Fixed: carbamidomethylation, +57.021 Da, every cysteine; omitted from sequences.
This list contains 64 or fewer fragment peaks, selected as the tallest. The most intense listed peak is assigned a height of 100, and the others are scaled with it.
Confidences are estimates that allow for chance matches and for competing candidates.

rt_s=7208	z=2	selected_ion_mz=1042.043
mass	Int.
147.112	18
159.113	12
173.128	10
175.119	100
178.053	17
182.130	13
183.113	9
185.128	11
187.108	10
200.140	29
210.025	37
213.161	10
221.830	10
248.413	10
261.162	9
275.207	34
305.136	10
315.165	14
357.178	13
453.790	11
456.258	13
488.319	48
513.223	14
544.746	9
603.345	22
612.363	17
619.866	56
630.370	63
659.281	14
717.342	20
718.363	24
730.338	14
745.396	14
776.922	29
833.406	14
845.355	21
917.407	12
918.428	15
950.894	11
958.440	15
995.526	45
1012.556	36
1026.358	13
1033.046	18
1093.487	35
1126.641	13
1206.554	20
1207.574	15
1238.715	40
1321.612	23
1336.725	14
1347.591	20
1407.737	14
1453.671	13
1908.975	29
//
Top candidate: SVQSEGAADILPAVDALRDR
Certainty: near certain, 99%
Mods: none | Formula: C87H147N27O32 | Theoretical neutral mass: 2082.0705 Da | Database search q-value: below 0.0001 | Organism: Leishmania tarentolae
Matched peaks: 159.113 -> a2, 175.119 -> y1, 185.128 -> internal-AL, 187.108 -> b2, 315.165 -> b3, 357.178 -> internal-AVDA, 456.258 -> internal-DALR, 612.363 -> y5-H2O, 619.866 -> y11++, 630.370 -> y5, 730.338 -> b8, 745.396 -> y6, 776.922 -> y15++, 995.526 -> y9-NH3, 1012.556 -> y9, 1033.046 -> p-H2O++, 1238.715 -> y11, 1336.725 -> y12-NH3, 1908.975 -> b19

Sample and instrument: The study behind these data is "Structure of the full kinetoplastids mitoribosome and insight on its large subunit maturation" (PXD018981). The study covers Leishmania tarentolae and Trypanosoma cruzi cruzi. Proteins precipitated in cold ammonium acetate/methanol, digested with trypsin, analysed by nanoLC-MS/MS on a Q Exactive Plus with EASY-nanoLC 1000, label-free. Enzyme: trypsin. Fragmented by HCD.